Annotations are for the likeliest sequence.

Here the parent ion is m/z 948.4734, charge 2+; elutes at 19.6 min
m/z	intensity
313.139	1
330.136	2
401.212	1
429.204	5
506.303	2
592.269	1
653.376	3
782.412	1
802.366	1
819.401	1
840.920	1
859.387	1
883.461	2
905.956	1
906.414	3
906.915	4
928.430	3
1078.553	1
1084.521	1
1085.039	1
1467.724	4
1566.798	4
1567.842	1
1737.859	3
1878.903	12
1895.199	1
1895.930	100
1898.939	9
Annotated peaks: y4 (506.303); y5 +F (653.376); y6 +E (782.412); y7 +T (883.461); y12 (1467.724); y13 +V (1566.798); y14 2+ +N (840.920); y15 +G (1737.859); b4 (330.136); b5 +V (429.204); b6 +Y (592.269); b8 +NL (819.401); b8-NH3 (802.366); b9-NH3 (859.387); a5 (401.212); precursor (1895.930)
ID: SAGNVYNLGHTEFFLAR
Posterior probability: 99%
Also possible: none
Mods: none | Elemental formula: C86H126N24O25 | Calculated monoisotopic mass: 1894.9326 Da | Mass error: -0.2 ppm | Matched intensity: 78% | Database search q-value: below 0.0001 | Source protein: 4-hydroxy-3-methylbut-2-enyl diphosphate reductase (ispH, B2UM22) | Position in protein: 40-56 | Protein's organism: Akkermansia muciniphila | Observed mass: 1894.932 Da | Stretches of unproven order: S1-A2, N7-L8, G9-H10, F14-R17

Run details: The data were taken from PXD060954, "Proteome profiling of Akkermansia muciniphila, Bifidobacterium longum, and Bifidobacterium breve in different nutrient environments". The sample was sourced from Akkermansia muciniphila ATCC BAA-835. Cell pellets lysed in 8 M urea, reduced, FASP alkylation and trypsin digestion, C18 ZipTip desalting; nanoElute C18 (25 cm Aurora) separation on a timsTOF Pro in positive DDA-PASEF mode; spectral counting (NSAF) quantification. Conditions of this sample: strain: ATCC BAA-835; treatment: monoculture; medium: BHI base medium; material: cell pellet; time: 24 h. Proteins were cut into peptides with trypsin. The measurements were made on timsTOF Pro.